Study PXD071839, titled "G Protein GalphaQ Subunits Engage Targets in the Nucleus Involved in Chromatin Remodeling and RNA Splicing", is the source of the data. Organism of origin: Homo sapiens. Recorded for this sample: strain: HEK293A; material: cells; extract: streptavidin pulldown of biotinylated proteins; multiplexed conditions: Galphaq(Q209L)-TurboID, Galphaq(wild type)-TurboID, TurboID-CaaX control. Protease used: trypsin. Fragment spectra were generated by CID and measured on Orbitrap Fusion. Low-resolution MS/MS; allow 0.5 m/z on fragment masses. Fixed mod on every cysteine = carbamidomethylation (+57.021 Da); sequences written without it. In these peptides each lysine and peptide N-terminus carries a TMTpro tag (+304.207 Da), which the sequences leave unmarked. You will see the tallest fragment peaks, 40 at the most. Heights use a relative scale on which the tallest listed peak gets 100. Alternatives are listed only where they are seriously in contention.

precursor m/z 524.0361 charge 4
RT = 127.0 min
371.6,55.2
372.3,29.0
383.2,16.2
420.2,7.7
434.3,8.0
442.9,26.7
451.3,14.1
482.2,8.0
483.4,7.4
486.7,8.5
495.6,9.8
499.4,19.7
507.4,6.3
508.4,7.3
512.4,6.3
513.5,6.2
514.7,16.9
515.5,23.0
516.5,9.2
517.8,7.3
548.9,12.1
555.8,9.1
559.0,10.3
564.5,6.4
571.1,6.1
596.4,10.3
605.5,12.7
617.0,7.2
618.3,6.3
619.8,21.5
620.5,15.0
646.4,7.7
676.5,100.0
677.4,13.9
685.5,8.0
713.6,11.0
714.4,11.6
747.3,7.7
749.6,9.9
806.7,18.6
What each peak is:
mz,ion
383.2,y3 +HAR
482.2,y4 +V
596.4,y5 +N
548.9,y10^2
605.5,y11^2 +L
420.2,b1 +D
618.3,b3 +VV
747.3,b4 +E
442.9,b5^2 +H
499.4,b6^2 +L
555.8,b7^2 +L
619.8,b8^2 +Q
685.5,b9^2 +M
749.6,b11^2 +GA
806.7,b12^2 +N
676.5,b9-H2O^2
Suggested sequence: DVVEHLLQMGANVHAR, 0.99
Chemical formula: C84[13C]7H150N26[15N]2O26S
Mass error: -0.9 ppm
Cleavages seen: 11 of 15
Taxon: Homo sapiens
Order not fixed by the main ion series: G10-A11, H14-R16